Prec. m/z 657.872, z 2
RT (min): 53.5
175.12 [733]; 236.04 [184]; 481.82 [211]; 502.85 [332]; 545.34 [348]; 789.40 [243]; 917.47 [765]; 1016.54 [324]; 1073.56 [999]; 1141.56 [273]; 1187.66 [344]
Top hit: KLGVQEDELKR (0.99)
Modified residues: none | Elemental formula: C56H99N17O19 | Theoretical neutral mass: 1313.7303 Da | Measured neutral mass: 1313.729 Da | Residues whose order the peaks leave open: K1-L2, E6-D7, E8-K10
Interpreted peaks:
y9 1073.56
y7 917.47
y1 175.12
y4 545.34
y8 1016.54
y6 789.40

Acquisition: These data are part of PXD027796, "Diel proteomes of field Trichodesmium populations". The digest was prepared with trypsin. Run on Q Exactive HF.